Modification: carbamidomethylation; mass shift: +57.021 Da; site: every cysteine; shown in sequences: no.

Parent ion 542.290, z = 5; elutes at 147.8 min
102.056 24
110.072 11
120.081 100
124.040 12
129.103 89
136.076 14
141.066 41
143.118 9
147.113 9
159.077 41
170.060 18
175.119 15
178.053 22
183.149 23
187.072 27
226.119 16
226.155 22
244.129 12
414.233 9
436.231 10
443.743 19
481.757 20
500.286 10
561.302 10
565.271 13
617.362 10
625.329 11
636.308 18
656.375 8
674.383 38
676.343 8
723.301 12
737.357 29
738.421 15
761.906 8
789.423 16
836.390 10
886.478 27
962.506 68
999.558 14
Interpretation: GEPLGRVSFELFADKVPKTAENFR, probability 90%
Chemical formula: C123H191N33O36
Theoretical neutral mass: 2706.4129 Da
Intensity explained: 43%
Protein match: Peptidyl-prolyl cis-trans isomerase A (PPIA, P62937)
Neutral mass: 2706.414 Da
Identified fragments: 175.119 = y1, 436.231 = y3, 565.271 = y4, 636.308 = y5, 737.357 = y6, 962.506 = y8, 481.757 = y8++, 761.906 = y13++, 187.072 = b2, 159.077 = a2, 414.233 = int(ADKV), 102.056 = imm E, 120.081 = imm F

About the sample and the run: Species: Homo sapiens. Sample conditions: material: peripheral blood mononuclear cells; treatment: inflammatory stimulation; extract: cytoplasmic protein fraction; method: Q Exactive, shotgun LC-MS/MS. Fragmentation was done with HCD.